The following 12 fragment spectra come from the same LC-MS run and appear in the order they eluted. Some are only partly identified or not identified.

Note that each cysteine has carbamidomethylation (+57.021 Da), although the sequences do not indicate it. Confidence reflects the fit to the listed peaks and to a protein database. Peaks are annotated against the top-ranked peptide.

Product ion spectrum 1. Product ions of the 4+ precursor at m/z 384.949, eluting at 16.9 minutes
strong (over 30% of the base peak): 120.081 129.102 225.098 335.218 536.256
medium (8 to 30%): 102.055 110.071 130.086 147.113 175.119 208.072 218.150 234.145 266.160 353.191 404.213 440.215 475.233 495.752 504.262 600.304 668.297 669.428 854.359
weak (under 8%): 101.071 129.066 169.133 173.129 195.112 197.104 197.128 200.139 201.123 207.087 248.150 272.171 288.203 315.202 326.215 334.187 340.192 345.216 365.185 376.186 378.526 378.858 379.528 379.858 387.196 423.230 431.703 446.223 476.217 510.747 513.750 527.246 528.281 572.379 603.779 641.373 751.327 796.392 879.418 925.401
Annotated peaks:
  147.113 y1 +K
  218.150 y2 +A
  404.213 y4 +GE
  536.256 y10^2
  600.304 y11^2 +K
  446.223 y12^3 +H
  475.233 y13^3 +S
  201.123 b2 +LS
  378.526 b10^3
  129.102 y1-H2O
  130.086 y1-NH3
  200.139 y2-H2O
  527.246 y10-H2O^2
  173.129 a2
  353.191 internal SHK
  668.297 internal PSDRPN[Deamidated]
  102.055 imm(E)
  110.071 imm(H)
  378.858 b10^3 iso1
Shortlist:
1) LSHKPSDRPN[Deamidated]GEAK [95%]
Mods: deamidation on N10 | Cleavages seen: 7 of 13

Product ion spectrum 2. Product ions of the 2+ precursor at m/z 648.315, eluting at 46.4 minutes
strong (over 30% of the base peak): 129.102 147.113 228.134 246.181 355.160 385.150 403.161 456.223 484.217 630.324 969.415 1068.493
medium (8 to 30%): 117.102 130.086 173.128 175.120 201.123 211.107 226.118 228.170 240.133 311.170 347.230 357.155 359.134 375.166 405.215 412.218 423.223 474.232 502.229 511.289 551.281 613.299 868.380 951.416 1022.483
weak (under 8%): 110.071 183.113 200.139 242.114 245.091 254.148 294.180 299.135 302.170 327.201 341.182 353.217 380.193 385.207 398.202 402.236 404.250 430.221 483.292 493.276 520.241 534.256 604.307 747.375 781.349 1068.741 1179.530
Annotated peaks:
  175.120 y1 +R
  781.349 y6
  868.380 y7 +S
  969.415 y8 +T
  1068.493 y9 +V
  228.134 b2 +VQ
  327.201 b3 +V
  951.416 y8-H2O
  1179.530 y10-NH3
  211.107 b2-NH3
  200.139 a2
Shortlist:
1) VQVTSQEYS[Formyl]AR [80%]
2) another sequence or form [20%]

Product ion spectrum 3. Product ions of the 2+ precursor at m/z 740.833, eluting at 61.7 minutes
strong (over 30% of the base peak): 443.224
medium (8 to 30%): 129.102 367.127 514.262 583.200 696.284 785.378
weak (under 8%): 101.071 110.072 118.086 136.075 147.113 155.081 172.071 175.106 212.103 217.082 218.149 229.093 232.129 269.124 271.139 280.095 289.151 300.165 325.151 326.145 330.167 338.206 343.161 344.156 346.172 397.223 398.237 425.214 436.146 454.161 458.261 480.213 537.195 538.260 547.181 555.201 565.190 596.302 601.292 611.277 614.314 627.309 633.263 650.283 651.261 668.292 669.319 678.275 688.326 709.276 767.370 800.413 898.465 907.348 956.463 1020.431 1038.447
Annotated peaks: no assignments
Shortlist: unassigned

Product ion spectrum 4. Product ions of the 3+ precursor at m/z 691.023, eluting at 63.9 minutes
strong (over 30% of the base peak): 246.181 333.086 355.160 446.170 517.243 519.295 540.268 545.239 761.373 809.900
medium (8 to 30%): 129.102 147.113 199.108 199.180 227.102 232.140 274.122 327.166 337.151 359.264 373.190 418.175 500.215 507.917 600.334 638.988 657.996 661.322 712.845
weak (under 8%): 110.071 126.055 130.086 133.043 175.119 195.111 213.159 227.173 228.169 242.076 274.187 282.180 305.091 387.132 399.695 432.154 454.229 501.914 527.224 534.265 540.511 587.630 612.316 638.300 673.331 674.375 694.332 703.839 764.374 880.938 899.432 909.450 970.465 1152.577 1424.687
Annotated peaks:
  175.119 y1 +R
  232.140 y2 +G
  661.322 y6
  399.695 y7^2 +H
  899.432 y8 +T
  970.465 y9 +A
  1424.687 y14
  712.845 y14^2
  761.373 y15^2 +P
  809.900 y16^2 +P
  227.173 b2 +LL
  703.839 y14-H2O^2
  199.180 a2
  110.071 imm(H)
Shortlist:
1) LLPEPPPSQAAATHSVQN[Deamidated]GR [95%]
Mods: deamidation on N18 | Cleavages seen: 10 of 19

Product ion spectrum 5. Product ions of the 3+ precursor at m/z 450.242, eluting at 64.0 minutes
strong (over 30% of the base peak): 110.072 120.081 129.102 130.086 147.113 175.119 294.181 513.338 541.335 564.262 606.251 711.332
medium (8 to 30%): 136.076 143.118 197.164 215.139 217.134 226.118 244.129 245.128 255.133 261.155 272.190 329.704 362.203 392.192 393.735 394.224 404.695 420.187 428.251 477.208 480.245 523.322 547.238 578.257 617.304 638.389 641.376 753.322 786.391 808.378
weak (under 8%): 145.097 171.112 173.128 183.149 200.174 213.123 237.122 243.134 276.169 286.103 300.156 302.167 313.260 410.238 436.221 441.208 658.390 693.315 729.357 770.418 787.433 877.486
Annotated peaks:
  147.113 y1 +K
  261.155 y2 +N
  362.203 y3 +T
  564.262 y5 +N[Deamidated]S
  711.332 y6 +F
  808.378 y7 +P
  404.695 y7^2
  428.251 b4
  541.335 b5 +I
  638.389 b6 +P
  129.102 y1-H2O
  130.086 y1-NH3
  244.129 y2-NH3
  547.238 y5-NH3
  693.315 y6-H2O
  410.238 b4-H2O
  523.322 b5-H2O
  200.174 a2
  513.338 a5
  300.156 internal VAE
  120.081 imm(F)
Shortlist:
1) KVAEIPFN[Deamidated]STNK [90%]
Mods: deamidation on N8 | Cleavages seen: 7 of 11

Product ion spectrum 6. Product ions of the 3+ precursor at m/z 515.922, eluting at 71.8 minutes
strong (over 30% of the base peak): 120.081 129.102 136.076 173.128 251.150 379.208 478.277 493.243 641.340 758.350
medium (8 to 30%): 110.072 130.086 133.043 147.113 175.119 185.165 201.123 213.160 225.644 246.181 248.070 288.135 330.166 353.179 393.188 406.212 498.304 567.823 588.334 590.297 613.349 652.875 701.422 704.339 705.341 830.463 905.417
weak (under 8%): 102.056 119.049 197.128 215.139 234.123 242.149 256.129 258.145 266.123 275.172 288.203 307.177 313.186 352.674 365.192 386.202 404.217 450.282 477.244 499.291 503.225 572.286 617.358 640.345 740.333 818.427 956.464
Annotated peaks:
  147.113 y1 +K
  246.181 y2 +V
  406.212 y3 +C
  493.243 y4 +S
  590.297 y5 +P
  758.350 y7 +D[Dehydrated]A
  905.417 y8 +F
  251.150 b2 +LH
  379.208 b3 +Q
  478.277 b4 +V
  641.340 b5 +Y
  956.464 b8 +FD[Dehydrated]A
  129.102 y1-H2O
  130.086 y1-NH3
  572.286 y5-H2O
  740.333 y7-H2O
  450.282 a4
  613.349 a5
  248.070 internal SC
  256.129 internal APS
  266.123 internal HQ
  365.192 internal HQV
  110.072 imm(H)
  120.081 imm(F)
  133.043 imm(C(cam))
  136.076 imm(Y)
Shortlist:
1) LHQVYFD[Dehydrated]APSCVK [90%]
Mods: dehydration on D7 | Cleavages seen: 10 of 12

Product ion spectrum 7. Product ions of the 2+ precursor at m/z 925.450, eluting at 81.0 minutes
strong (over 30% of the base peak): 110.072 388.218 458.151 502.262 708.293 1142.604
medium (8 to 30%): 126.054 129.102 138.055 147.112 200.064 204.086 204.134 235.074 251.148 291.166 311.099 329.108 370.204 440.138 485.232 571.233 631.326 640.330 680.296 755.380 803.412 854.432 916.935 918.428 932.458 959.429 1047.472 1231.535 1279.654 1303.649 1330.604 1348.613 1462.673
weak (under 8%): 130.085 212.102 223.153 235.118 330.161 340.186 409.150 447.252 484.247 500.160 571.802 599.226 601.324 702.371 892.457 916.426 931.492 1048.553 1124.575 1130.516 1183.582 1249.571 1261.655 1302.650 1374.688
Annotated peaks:
  147.112 y1 +K
  204.134 y2 +G
  291.166 y3 +S
  388.218 y4 +P
  502.262 y5 +N
  601.324 y6 +V
  702.371 y7 +T
  803.412 y8 +T
  932.458 y9 +E
  1142.604 y11 +PL
  571.802 y11^2
  1279.654 y12 +H
  640.330 y12^2
  329.108 b3 +[Formyl]-DGQ
  458.151 b4 +E
  571.233 b5 +L
  708.293 b6 +H
  918.428 b8 +PL
  1047.472 b9 +E
  1249.571 b11 +TT
  1348.613 b12 +V
  1462.673 b13 +N
  129.102 y1-H2O
  130.085 y1-NH3
  370.204 y4-H2O
  484.247 y5-H2O
  485.232 y5-NH3
  1124.575 y11-H2O
  1261.655 y12-H2O
  631.326 y12-H2O^2
  311.099 b3-H2O
  440.138 b4-H2O
  1130.516 b10-H2O
  1231.535 b11-H2O
  1330.604 b12-H2O
  680.296 a6
  916.935 prec-NH3^2
  212.102 internal NP
  223.153 internal LH-CO
  235.118 internal HP
  251.148 internal LH
  340.186 internal PLE
  110.072 imm(H)
Shortlist:
1) [Formyl]-DGQELHPLETTVNPSGK [65%]
2) another sequence or form [35%]

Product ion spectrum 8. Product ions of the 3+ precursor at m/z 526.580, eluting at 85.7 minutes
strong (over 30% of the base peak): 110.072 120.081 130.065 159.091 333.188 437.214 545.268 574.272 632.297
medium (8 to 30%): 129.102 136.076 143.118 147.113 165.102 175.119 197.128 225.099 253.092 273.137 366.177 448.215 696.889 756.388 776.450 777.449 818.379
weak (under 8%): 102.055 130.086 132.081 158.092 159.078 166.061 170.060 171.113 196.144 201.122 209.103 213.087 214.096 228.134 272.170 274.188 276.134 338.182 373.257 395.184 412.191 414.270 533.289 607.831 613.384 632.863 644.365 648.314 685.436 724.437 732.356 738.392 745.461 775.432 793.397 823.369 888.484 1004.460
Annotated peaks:
  175.119 y1 +R
  333.188 y3 +GT
  448.215 y4 +D
  545.268 y5 +P
  273.137 y5^2
  632.297 y6 +S
  818.379 y7 +W
  1004.460 y8 +W
  253.092 b2 +[Formyl]-SH
  366.177 b3 +I
  437.214 b4 +A
  574.272 b5 +H
  158.092 y1-NH3
  225.099 a2
  338.182 a3
  159.078 internal GT
  209.103 internal AH
  213.087 internal PD
  395.184 internal AHW
  110.072 imm(H)
  159.091 imm(W)
Shortlist:
1) [Formyl]-SHIAHWWSPDGTR [70%]
2) S[Formyl]HIAHWWSPDGTR [20%]
3) another sequence or form [10%]

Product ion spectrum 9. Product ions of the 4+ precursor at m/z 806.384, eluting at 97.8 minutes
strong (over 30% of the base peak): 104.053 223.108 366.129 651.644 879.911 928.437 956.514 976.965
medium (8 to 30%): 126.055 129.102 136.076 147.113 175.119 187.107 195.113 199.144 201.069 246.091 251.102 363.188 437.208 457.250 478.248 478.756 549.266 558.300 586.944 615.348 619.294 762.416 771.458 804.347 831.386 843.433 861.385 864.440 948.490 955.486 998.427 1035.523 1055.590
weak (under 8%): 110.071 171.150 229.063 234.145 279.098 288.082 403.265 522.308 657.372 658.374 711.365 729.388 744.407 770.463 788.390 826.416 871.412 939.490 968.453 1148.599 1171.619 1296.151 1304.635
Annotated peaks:
  147.113 y1 +K
  403.265 y3 +KQ
  615.348 y5 +PD
  729.388 y6 +N
  843.433 y7 +N
  956.514 y8 +I
  478.756 y8^2
  1055.590 y9 +V
  788.390 y21^3
  1296.151 y23^2 +DL
  864.440 y23^3
  246.091 b2 +MN
  129.102 y1-H2O
  711.365 y6-H2O
  826.416 y7-NH3
  939.490 y8-NH3
  229.063 b2-NH3
  288.082 internal N[Deamidated]GD
  104.053 imm(M)
  136.076 imm(Y)
Shortlist:
1) MNN[Deamidated]GDVDLTNDRYSMVGGNLVINNPDKQK [80%]
2) another sequence or form [20%]

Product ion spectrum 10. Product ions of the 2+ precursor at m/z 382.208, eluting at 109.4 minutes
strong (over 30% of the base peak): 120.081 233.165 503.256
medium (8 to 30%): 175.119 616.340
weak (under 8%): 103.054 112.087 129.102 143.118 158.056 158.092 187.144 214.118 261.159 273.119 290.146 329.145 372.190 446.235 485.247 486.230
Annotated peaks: no assignments
Shortlist: unknown

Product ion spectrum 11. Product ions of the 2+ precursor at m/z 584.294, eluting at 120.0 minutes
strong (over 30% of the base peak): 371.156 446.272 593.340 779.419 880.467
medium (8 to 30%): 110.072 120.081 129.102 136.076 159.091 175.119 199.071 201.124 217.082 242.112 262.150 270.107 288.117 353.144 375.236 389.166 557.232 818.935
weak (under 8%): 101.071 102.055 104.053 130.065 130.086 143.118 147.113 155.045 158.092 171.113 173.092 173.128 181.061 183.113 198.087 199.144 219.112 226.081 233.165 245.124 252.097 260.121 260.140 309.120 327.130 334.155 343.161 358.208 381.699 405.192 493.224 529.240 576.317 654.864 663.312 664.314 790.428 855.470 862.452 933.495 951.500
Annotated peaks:
  175.119 y1 +R
  262.150 y2 +S
  375.236 y3 +L
  446.272 y4 +A
  593.340 y5 +F
  779.419 y6 +W
  880.467 y7 +T
  951.500 y8 +A
  217.082 b2 +[Formyl]-TS
  288.117 b3 +A
  389.166 b4 +T
  158.092 y1-NH3
  245.124 y2-NH3
  358.208 y3-NH3
  576.317 y5-NH3
  381.699 y6-NH3^2
  862.452 y7-H2O
  933.495 y8-H2O
  199.071 b2-H2O
  270.107 b3-H2O
  371.156 b4-H2O
  557.232 b5-H2O
  102.055 a1
  260.121 a3
  173.092 internal AT
  173.128 internal LS-CO
  183.113 internal LS-H2O
  201.124 internal LS
  219.112 internal FA
  334.155 internal WF
  405.192 internal WFA
  120.081 imm(F)
  159.091 imm(W)
Shortlist:
1) [Formyl]-TSATWFALSR [80%]
2) TS[Formyl]ATWFALSR [5%]

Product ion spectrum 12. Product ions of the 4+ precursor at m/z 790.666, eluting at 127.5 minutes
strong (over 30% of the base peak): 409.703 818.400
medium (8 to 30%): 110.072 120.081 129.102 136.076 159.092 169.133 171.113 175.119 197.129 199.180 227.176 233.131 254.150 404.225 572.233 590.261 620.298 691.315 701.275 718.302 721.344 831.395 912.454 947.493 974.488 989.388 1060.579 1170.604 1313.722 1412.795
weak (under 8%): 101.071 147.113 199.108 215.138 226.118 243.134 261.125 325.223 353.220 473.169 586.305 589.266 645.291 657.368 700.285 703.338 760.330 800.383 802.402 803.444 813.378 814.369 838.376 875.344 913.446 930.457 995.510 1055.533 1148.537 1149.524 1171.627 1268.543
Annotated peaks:
  175.119 y1 +R
  404.225 y3 +TQ
  620.298 y5 +TD
  721.344 y6 +T
  818.400 y7 +P
  409.703 y7^2
  974.488 y9 +GV
  1170.604 y11 +PV
  589.266 b5
  718.302 b6 +E
  831.395 b7 +L
  930.457 b8 +V
  995.510 b18^2
  1171.627 b22^2
  703.338 y6-H2O
  800.383 y7-H2O
  1055.533 y10-H2O
  473.169 b4-NH3
  572.233 b5-NH3
  700.285 b6-H2O
  701.275 b6-NH3
  813.378 b7-H2O
  814.369 b7-NH3
  912.454 b8-H2O
  913.446 b8-NH3
  101.071 a1
  169.133 internal VP-CO
  171.113 internal GL
  197.129 internal VP
  199.108 internal PT
  199.180 internal LL-CO
  215.138 internal EL-CO
  227.176 internal LL
  243.134 internal EL
  254.150 internal PVG
  353.220 internal PVGV
  110.072 imm(H)
Shortlist:
1) QTEMVELVPN[Deamidated]GKHLEGLLPVGVPTTDTQR [70%]
2) another sequence or form [30%]

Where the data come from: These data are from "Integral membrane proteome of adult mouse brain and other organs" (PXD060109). Organism(s): Mus musculus. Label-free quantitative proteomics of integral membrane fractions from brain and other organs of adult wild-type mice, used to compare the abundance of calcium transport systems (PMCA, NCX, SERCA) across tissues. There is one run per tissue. Membrane preparations extracted with 100 mM Na2CO3 pH 11, pellets solubilized in ComplexioLyte91, short SDS-PAGE, in-gel tryptic digestion; nanoLC C18 reversed-phase, LTQ Orbitrap XL (also Q Exactive HF-X), label-free quantification. Digestion: trypsin.